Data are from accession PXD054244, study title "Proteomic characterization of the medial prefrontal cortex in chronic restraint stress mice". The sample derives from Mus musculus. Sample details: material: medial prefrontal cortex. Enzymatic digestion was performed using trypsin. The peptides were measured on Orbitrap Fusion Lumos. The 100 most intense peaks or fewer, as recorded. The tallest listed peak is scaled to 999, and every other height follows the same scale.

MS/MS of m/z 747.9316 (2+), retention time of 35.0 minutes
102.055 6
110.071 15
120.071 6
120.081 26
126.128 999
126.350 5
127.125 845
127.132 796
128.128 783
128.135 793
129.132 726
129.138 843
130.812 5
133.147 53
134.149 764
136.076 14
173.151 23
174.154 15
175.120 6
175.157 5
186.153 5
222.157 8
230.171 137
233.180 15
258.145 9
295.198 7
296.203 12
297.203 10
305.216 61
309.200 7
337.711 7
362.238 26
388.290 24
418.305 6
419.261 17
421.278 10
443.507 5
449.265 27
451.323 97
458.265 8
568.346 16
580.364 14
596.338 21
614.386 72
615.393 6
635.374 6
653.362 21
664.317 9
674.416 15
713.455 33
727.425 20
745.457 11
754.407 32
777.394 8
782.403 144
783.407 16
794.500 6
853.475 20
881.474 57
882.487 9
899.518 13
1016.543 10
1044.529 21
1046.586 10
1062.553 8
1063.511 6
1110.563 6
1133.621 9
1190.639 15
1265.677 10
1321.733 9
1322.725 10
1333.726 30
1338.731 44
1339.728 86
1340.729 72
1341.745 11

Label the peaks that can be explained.
y1 = 451.323, y2 = 614.386, y3 = 713.455, y5 = 899.518, y6 = 1046.586, y7 = 1133.621, b1 = 362.238, b2 = 449.265, b3 = 596.338, b4 = 653.362, b5 = 782.403, b6 = 881.474, b7 = 1044.529, a2 = 421.278, a3 = 568.346, a5 = 754.407, a6 = 853.475, a7 = 1016.543, immonium E = 102.055, immonium F = 120.081, immonium Y = 136.076, whole tag = 305.216, reporter = 126.128, reporter = 127.125, reporter = 127.132, reporter = 128.128, reporter = 128.135, reporter = 129.132, reporter = 129.138, reporter = 133.147, reporter = 134.149, y2 M+1 = 615.393, b5 M+1 = 783.407

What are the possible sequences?
(tmtpro)-GSFGEVYK(tmtpro) (99%)

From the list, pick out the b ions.
b1, b2, b3, b4, b5, b6 and b7.